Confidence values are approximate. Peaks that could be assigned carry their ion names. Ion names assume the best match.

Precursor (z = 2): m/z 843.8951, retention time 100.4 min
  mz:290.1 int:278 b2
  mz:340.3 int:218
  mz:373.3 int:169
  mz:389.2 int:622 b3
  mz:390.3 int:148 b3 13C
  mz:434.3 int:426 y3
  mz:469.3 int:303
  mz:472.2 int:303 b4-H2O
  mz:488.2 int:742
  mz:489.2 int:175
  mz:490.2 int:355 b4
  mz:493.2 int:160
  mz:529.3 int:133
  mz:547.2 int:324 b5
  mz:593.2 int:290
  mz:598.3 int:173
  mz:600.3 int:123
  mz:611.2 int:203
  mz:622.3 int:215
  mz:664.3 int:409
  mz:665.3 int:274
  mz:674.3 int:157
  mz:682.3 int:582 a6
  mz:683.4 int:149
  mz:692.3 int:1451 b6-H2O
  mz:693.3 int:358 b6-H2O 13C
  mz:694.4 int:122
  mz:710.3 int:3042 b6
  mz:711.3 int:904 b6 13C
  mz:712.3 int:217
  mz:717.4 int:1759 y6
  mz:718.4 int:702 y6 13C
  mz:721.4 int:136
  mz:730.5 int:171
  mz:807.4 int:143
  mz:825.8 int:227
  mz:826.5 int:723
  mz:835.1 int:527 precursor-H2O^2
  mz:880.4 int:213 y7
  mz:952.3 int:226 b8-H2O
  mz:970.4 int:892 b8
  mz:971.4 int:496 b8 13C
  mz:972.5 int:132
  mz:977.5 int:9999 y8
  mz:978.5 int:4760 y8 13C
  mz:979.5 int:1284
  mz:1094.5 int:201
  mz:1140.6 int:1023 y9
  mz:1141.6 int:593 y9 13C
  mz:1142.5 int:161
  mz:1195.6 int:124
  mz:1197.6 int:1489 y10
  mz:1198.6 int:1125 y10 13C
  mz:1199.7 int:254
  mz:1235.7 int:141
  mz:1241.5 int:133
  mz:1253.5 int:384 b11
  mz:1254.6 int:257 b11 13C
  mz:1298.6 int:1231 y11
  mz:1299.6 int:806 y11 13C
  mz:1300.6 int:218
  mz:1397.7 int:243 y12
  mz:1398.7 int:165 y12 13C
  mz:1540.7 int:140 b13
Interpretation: C[Propionamide]DVTGYPYPSVTWK - 0.75

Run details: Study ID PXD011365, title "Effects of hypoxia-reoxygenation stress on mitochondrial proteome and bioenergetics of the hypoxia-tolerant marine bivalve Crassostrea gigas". In terms of species, the sample is from Magallana gigas. Experimental condition: material: gill mitochondria; extract: phosphoprotein-enriched mitochondrial proteins. Enzyme used for proteolysis: trypsin. The data were collected using CID fragmentation. Fragment tolerance: 0.5 m/z.